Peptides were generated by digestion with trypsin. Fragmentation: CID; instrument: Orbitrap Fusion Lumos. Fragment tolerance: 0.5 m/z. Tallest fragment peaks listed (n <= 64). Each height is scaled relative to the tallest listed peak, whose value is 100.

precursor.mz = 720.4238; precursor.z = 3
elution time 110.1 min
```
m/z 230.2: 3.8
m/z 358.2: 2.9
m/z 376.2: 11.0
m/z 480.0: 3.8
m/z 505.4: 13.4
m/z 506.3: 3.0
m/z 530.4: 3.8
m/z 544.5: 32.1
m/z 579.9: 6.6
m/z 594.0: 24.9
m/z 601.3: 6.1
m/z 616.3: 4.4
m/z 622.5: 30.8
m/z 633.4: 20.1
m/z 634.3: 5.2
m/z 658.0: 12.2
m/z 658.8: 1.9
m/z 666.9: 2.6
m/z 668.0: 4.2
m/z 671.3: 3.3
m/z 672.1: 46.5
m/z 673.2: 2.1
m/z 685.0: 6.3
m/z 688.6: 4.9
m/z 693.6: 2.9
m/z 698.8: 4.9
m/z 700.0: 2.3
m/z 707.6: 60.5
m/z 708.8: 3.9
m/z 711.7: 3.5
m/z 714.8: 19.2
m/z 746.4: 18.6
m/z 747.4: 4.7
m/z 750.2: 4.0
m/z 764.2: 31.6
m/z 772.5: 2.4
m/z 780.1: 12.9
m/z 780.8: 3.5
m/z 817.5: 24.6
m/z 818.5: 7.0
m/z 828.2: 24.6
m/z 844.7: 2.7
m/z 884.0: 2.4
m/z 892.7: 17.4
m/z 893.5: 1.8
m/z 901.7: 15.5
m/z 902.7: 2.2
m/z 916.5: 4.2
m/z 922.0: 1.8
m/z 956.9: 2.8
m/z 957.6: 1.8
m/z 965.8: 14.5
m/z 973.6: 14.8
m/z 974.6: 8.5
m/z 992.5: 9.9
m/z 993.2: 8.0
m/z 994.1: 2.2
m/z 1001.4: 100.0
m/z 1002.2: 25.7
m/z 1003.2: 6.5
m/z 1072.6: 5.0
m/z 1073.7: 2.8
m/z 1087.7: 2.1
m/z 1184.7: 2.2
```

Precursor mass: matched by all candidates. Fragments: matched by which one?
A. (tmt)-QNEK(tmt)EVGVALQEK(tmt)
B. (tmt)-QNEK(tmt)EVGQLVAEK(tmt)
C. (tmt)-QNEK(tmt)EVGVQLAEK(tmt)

The answer is (tmt)-QNEK(tmt)EVGVALQEK(tmt), option A. Ion matches (b and y): 23 for A, 17 for B and 19 for C.

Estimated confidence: confident
Ion assignments:
mz,ion
376.2,y(1)
505.4,y(2)
633.4,y(3)
746.4,y(4)
817.5,y(5)
916.5,y(6)
973.6,y(7)
1072.6,y(8)
780.1,y(10)++
844.7,y(11)++
901.7,y(12)++
358.2,b(1)
1087.7,b(5)
544.5,b(5)++
594.0,b(6)++
622.5,b(7)++
672.1,b(8)++
707.6,b(9)++
764.2,b(10)++
828.2,b(11)++
616.3,y(3)-NH3
1184.7,y(9)-NH3
892.7,b(12)++ or y(12)-H2O++
714.8,precursor-H2O+++
506.3,y(2) iso1
634.3,y(3) iso1
747.4,y(4) iso1
818.5,y(5) iso1
974.6,y(7) iso1
1073.7,y(8) iso1